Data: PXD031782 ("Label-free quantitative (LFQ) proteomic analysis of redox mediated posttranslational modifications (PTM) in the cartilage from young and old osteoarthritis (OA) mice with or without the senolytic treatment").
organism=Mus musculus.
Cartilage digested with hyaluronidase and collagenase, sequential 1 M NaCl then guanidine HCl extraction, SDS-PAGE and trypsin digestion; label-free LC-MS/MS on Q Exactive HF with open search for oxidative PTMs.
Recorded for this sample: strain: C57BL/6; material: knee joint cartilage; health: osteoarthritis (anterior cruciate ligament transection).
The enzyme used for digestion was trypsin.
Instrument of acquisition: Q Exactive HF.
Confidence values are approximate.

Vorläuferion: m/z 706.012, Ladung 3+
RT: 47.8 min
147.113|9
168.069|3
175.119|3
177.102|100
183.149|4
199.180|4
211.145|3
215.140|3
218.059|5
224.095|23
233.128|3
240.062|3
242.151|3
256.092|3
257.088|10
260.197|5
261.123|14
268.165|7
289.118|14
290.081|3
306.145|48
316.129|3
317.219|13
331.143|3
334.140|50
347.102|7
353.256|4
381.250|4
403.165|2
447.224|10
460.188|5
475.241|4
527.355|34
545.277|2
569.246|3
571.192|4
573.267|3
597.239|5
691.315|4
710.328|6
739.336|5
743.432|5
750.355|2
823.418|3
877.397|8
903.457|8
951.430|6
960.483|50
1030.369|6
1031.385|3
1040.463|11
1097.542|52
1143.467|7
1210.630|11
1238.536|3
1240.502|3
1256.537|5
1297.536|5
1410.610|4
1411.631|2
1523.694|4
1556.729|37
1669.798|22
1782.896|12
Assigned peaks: 177.102 = a1+, 1097.542 = y10+, 960.483 = y9+, 334.140 = b2+, 306.145 = a2+, 1556.729 = y14+, 527.355 = y5+, 1669.798 = y15+, 317.219 = y3+, 1782.896 = y16+, 1210.630 = y11+, 447.224 = b3+, 147.113 = y1+, 903.457 = y8+, 347.102 = internal GC(cam)E, 268.165 = internal PLG, 743.432 = y7+, 218.059 = internal GC(cam), 460.188 = internal LGC(cam)E, 260.197 = y2+, 183.149 = internal PL-CO, 381.250 = internal PLGL, 211.145 = internal PL, 290.081 = internal C(cam)E, 316.129 = b2-H2O+, 331.143 = internal LGC(cam), 403.165 = internal C(cam)EL, 750.355 = y13++
Best hit: (cam)-FELLGC(cam)ELHGC(cam)SEPLGLK (more likely than not, 65%) or FE(cam)LLGC(cam)ELHGC(cam)SEPLGLK (less likely, 5%)
Localization is not certain.